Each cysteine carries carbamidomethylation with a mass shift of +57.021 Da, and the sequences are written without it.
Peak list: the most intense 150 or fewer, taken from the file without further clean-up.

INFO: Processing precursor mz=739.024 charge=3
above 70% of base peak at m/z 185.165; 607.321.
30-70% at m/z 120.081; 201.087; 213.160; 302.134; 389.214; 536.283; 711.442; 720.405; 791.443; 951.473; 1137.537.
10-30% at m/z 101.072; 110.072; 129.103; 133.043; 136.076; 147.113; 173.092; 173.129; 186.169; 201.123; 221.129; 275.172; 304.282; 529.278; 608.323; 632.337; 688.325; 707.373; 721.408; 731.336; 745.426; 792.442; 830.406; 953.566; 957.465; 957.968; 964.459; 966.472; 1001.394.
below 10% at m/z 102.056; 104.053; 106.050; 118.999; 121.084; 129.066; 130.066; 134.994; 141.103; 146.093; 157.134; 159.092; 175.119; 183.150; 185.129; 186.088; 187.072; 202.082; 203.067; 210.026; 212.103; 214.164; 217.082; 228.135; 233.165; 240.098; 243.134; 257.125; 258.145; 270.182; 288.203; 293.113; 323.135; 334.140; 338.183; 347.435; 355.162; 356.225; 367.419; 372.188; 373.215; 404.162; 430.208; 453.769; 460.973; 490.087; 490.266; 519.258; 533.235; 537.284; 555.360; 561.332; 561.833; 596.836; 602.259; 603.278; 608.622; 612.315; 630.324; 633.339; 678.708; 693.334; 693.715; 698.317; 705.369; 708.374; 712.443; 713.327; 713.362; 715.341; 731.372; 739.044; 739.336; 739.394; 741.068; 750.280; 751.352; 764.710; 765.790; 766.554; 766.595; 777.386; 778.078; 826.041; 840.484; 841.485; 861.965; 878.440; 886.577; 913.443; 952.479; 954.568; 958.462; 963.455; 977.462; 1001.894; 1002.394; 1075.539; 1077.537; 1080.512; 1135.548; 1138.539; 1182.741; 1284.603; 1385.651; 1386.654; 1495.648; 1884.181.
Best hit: AETPGFGAVTFGECALAFNQK
Est. probability: 99%
PTMs: only the fixed ones
Elemental formula: C99H147N25O31S
Calculated monoisotopic mass: 2214.0416 Da
Bond coverage: 17 of 20
Protein's organism: Homo sapiens
Measured neutral mass: 2214.050 Da
Peak assignments: 101.07 imm. Q; 102.06 imm. E; 120.08 imm. F; 121.08 imm. F iso1; 129.07 internal-GA; 129.10 y1-H2O; 133.04 imm. C(cam); 147.11 y1; 157.13 internal-AL-CO; 173.09 a2; 173.13 internal-VT-CO; 185.13 internal-AL; 187.07 internal-GE; 201.09 b2; 201.12 internal-VT; 228.14 internal-GAV; 258.15 y2-NH3; 275.17 y2; 302.13 b3; 334.14 internal-FGE; 372.19 y3-NH3; 389.21 y3; 430.21 internal-PGFGA; 519.26 y4-NH3; 529.28 internal-PGFGAV; 536.28 y4; 537.28 y4 iso1; 603.28 b6; 607.32 y5; 608.32 y5 iso1; 693.33 y12++; 713.33 b8-H2O; 715.34 y20+++; 720.41 y6; 721.41 y6 iso1; 731.34 b8; 791.44 y7; 792.44 y7 iso1; 830.41 b9; 913.44 b10-H2O; 951.47 y8; 952.48 y8 iso1; 957.47 y18++; 957.97 y18++ iso1; 958.46 y18++ iso2; 1080.51 y9; 1135.55 b12; 1137.54 y10; 1138.54 y10 iso1; 1284.60 y11; 1385.65 y12; 1386.65 y12 iso1; 1495.65 b15

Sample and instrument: The biological source of the sample is Homo sapiens. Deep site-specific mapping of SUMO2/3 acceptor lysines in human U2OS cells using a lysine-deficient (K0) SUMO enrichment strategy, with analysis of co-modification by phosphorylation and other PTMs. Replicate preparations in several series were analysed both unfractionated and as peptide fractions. Experimental condition: strain: U2OS; material: cells; method: Q Exactive HF; fraction: F5. The digesting enzyme was trypsin. Fragmentation | HCD.